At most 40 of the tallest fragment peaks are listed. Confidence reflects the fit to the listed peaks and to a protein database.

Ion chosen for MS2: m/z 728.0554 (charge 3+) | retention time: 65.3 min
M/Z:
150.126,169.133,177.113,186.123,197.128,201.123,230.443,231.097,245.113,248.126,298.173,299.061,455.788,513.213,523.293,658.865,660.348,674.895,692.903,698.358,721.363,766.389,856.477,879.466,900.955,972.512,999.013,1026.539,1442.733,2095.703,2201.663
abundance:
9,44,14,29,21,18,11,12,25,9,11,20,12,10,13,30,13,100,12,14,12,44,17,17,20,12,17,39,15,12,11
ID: GKPVTTGVSETVFLPREDHL (0.90)
Chemical formula: C97H156N26O31
Theoretical neutral mass: 2181.1430 Da
Protein match: HLA class II histocompatibility antigen, DR alpha chain (HLA-DRA, P01903)
Observed mass: 2181.144 Da
Residues whose order the peaks leave open: G1-K2, P3-V4, T5-V8, S9-V12, P15-L20
Interpreted peaks: 766.39 is y6 | 879.47 is y7 +L | 1026.54 is y8 +F | 1442.73 is y12 | 900.96 is y16++ | 999.01 is y18++ +PV | 186.12 is b2 +GK | 298.17 is PVT internal

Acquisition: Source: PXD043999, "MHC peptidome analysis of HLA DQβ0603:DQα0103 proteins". The sample was prepared from Homo sapiens. Conditions of this sample: material: EBV-transformed B cell line, HLA-DQ peptidome. Enzyme: none (no digestion step). Fragmentation by HCD; spectra measured on Q Exactive.